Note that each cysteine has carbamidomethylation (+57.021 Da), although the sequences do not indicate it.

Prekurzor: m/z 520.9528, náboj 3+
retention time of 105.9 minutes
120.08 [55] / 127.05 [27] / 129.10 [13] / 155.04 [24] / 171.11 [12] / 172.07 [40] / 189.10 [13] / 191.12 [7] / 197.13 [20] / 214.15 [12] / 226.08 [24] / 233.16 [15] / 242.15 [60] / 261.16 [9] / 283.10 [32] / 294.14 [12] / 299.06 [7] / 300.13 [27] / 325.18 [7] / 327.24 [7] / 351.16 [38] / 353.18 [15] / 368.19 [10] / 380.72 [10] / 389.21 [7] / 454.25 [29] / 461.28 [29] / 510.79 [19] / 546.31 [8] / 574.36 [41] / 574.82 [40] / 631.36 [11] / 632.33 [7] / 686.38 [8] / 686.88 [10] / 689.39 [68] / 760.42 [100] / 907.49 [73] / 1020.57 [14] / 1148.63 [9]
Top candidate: GNQLGALFADITRGK (prob. 0.99)
Modifications: none
Elemental formula: C68H113N21O21
Precursor error: -3.5 ppm
Matched intensity: 80%
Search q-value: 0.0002
Order taken from the database: G1-N2, T12-K15
Fragment matches: 120.08: imm. F | 129.10: y1-18 | 155.04: b2-17 | 171.11: LG internal | 172.07: b2 | 214.15: QL-28 internal | 233.16: LF-28 internal | 242.15: QL internal | 261.16: LF internal | 283.10: b3-17 | 300.13: b3 | 380.72: y7^2 | 389.21: GALF internal | 454.25: y8^2 | 461.28: y4 | 510.79: y9^2 | 546.31: y10^2 | 574.36: y5 | 574.82: y11^2 | 631.36: y12^2 | 686.38: y13-18^2 | 686.88: y13-17^2 | 689.39: y6 | 760.42: y7 | 907.49: y8 | 1020.57: y9 | 1148.63: y11

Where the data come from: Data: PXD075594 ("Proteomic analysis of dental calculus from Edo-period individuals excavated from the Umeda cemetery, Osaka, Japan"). Experimental condition: organism: Homo sapiens; material: dental calculus (archaeological). Digestion protease: trypsin. The measurements used Q Exactive Plus as the mass spectrometer and HCD for fragmentation.